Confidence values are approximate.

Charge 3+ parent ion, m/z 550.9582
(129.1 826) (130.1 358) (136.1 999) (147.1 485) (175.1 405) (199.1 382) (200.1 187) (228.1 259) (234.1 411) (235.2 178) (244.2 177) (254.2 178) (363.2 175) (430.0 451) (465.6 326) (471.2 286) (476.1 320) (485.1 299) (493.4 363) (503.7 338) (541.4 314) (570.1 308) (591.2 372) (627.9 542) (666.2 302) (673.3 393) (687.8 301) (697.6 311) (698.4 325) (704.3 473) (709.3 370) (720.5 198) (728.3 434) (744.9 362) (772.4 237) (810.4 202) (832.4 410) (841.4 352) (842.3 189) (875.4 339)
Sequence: RSGVAVSALHFYESK [confident, 99%]
Modifications: none | Formula: C74H115N21O22 | Calculated monoisotopic mass: 1649.8526 Da | Precursor mass error: +0.1 ppm | Explained intensity: 46% | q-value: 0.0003 | Precursor neutral mass: 1649.853 Da | Order not shown by the fragments: R1-S2, G3-A5, S7-A8, F11-Y12
Fragment ions: y(1) at 147.1; y(2) at 234.1; y(3) at 363.2; y(5) at 673.3; y(6) at 810.4; y(9)++ at 541.4; y(10)++ at 591.2; y(13)++ at 704.3; b(2) at 244.2; b(5) at 471.2; b(8) at 728.3; b(9) at 841.4; b(13)++ at 709.3; a(1) or y(1)-H2O at 129.1; Imm-Y at 136.1; b(9) isotope at 842.3

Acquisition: Enzymatic digestion was performed using trypsin. Measured on Orbitrap Fusion (HCD). Fragment tolerance: 0.5 m/z.